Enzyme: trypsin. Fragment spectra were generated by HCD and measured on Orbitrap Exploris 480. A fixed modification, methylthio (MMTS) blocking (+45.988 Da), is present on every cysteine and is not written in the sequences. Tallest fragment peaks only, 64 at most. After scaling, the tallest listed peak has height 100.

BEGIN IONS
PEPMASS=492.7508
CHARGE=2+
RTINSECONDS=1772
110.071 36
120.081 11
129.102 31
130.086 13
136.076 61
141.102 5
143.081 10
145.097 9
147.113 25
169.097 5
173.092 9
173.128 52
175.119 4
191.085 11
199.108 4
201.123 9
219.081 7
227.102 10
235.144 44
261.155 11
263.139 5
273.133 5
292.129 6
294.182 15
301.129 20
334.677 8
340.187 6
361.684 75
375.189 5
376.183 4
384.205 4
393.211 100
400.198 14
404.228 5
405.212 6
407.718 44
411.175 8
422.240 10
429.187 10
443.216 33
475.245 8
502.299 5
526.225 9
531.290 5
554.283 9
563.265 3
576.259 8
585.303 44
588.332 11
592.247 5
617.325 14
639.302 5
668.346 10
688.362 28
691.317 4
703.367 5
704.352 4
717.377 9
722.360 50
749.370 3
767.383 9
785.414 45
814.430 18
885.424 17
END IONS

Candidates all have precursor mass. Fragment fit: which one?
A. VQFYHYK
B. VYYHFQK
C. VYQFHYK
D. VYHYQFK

Answer: D, VYHYQFK. Ion types: b and y; matched: 3 for A, 8 for B, 6 for C and 12 for D.

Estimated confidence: confident, 99%
Labelled peaks: 361.684 = y5²⁺; 136.076 = Imm-Y; 722.360 = y5; 235.144 = a2; 585.303 = y4; 110.071 = Imm-H; 443.216 = y6²⁺; 129.102 = y1-H2O; 147.113 = y1; 301.129 = YH internal; 885.424 = y6; 294.182 = y2; 400.198 = b3; 130.086 = y1-NH3; 120.081 = Imm-F; 422.240 = y3; 429.187 = HYQ internal; 576.259 = HYQF internal; 292.129 = YQ internal; 405.212 = y3-NH3; 263.139 = b2; 273.133 = YH-CO internal; 592.247 = YHYQ internal; 404.228 = y3-H2O; 691.317 = b5; 563.265 = b4